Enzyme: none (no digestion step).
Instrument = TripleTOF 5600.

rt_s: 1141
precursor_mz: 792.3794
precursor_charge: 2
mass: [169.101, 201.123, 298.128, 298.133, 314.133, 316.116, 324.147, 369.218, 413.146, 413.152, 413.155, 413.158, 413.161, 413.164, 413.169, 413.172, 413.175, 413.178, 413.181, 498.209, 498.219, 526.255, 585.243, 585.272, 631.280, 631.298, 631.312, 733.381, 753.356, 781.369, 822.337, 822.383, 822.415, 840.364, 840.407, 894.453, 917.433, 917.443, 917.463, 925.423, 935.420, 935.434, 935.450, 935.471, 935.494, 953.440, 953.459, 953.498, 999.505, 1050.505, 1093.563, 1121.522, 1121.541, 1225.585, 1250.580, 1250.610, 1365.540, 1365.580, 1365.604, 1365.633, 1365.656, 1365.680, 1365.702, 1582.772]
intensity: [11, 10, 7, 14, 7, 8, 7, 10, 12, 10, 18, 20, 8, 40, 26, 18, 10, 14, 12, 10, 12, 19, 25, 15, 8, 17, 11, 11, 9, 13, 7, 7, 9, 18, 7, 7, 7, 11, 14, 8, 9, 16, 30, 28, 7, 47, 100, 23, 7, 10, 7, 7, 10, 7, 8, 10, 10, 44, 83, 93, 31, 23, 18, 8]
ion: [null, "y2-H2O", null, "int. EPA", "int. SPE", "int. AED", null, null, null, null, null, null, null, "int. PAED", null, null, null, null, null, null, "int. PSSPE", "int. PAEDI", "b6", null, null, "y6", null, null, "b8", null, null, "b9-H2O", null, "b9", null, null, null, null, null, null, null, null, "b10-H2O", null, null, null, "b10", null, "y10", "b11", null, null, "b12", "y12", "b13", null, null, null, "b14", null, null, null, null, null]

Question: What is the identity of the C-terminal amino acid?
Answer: It is serine (S).

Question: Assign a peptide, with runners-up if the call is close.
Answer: SPSSPEPASLPAEDIS
Probability correct: 99%

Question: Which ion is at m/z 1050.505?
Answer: m/z 1050.505: b11, the first 11 residues (SPSSPEPASLP), charge 1+.

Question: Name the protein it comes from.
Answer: Sorting nexin-2 (SNX2, O60749), residues 38 to 53.

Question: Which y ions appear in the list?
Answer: y6, y10 and y12.

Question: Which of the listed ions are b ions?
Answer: b6, b8, b9, b10, b11, b12, b13 and b14.